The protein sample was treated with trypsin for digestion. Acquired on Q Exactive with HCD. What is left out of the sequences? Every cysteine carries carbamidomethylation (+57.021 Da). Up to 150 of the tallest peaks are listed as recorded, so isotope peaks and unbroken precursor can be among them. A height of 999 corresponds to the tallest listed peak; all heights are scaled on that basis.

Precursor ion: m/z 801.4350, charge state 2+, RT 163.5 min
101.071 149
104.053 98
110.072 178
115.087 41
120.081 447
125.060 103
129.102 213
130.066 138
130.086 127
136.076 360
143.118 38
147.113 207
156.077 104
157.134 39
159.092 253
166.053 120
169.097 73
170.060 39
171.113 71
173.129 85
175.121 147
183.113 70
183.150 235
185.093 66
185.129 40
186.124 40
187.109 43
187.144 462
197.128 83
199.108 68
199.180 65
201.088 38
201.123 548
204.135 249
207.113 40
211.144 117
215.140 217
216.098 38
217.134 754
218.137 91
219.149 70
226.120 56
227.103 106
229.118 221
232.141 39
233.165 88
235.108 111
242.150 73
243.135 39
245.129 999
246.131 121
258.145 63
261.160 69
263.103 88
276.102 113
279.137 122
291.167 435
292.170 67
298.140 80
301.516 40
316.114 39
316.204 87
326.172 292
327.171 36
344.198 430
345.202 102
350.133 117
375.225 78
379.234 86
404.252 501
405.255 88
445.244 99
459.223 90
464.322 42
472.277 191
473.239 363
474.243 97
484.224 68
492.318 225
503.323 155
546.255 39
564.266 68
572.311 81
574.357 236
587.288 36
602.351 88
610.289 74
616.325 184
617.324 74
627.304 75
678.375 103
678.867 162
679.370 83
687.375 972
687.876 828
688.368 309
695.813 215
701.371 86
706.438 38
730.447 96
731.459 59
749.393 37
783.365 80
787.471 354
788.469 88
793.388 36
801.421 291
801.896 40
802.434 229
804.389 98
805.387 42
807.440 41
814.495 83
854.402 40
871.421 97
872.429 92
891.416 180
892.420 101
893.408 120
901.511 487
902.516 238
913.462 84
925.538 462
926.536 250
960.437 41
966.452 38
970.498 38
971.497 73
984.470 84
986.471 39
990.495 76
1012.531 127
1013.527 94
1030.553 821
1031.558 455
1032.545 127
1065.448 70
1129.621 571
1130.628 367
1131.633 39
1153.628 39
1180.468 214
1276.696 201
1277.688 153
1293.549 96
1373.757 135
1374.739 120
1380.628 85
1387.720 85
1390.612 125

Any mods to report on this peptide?
No modifications to list.

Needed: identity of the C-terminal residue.
Lysine (K)

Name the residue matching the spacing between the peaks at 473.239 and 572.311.
The peaks are 99.072 apart, matching valine (V) with residue mass 99.068.

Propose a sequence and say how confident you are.
1) DLPFVENGGVAVLSGK (fairly high, 90%)

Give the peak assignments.
147.113 = y1 | 204.135 = y2 | 291.167 = y3 | 404.252 = y4 | 503.323 = y5 | 574.357 = y6 | 730.447 = y8 | 787.471 = y9 | 901.511 = y10 | 1030.553 = y11 | 1129.621 = y12 | 1276.696 = y13 | 1373.757 = y14 | 687.375 = y14++ | 229.118 = b2 | 326.172 = b3 | 473.239 = b4 | 572.311 = b5 | 129.102 = y1-H2O | 130.086 = y1-NH3 | 186.124 = y2-H2O | 187.109 = y2-NH3 | 678.375 = y14-H2O++ | 678.867 = y14-NH3++ | 854.402 = b8-H2O | 201.123 = a2 | 445.244 = a4 | 143.118 = internal-VA-CO | 171.113 = internal-VA | 183.150 = internal-LP-CO | 211.144 = internal-LP | 217.134 = internal-PF-CO | 245.129 = internal-PF | 258.145 = internal-LSG | 344.198 = internal-PFV | 587.288 = internal-PFVEN | 120.081 = imm. F | 218.137 = internal-PF-CO isotope | 246.131 = internal-PF isotope | 292.170 = y3 isotope | 345.202 = internal-PFV isotope | 405.255 = y4 isotope | 474.243 = b4 isotope | 679.370 = y14-NH3++ isotope | 687.876 = y14++ isotope | 788.469 = y9 isotope | 902.516 = y10 isotope | 1031.558 = y11 isotope | 1130.628 = y12 isotope | 1131.633 = y12 2nd isotope | 1277.688 = y13 isotope

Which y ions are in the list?
y1, y2, y3, y4, y5, y6, y8, y9, y10, y11, y12, y13 and y14.

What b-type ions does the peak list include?
b2, b3, b4 and b5.